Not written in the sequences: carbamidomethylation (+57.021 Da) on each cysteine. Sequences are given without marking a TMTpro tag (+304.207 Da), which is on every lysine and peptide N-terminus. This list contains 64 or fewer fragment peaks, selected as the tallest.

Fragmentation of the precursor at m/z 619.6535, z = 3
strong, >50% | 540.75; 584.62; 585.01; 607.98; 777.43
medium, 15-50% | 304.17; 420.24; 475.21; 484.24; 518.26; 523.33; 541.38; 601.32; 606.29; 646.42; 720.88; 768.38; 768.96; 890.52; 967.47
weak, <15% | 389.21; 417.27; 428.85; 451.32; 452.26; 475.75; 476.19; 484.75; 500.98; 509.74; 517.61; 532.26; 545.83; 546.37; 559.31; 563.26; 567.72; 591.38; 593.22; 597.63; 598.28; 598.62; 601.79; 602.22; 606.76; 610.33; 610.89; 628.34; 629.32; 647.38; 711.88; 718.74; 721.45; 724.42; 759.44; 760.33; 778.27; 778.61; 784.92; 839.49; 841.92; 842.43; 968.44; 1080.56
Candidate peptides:
1. FASNDQLMQTIER - very high
Modifications: only the fixed ones | Calculated monoisotopic mass: 1855.9423 Da | Error: -1.9 ppm | Bonds covered: 11 of 12 | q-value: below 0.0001 | Protein: Type II/IV secretion system ATP hydrolase TadA/VirB11/CpaF, TadA subfamily (KY5_5140, A0A291QF25) | Taxon: Streptomyces formicae
Peak labels:
304.17	y2
389.21	y6++
417.27	y3
475.21	b6-H2O++
484.24	b6++
509.74	y8++
518.26	y4
523.33	b2
540.75	b7++
606.29	b8++
610.33	b3
628.34	y5-H2O
646.42	y5
647.38	y5 isotope
711.88	b10-H2O++
720.88	b10++
724.42	b4
768.38	b11-H2O++
777.43	y6 or b11++
839.49	b5
841.92	b12++
890.52	y7
967.47	b6
968.44	b6 isotope
1080.56	b7

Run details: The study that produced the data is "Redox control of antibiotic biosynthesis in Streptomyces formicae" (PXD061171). Origin (species): Streptomyces formicae. Digestion was done with trypsin. Instrument: Orbitrap Eclipse, CID. Expect fragment mass errors of up to 0.5 m/z.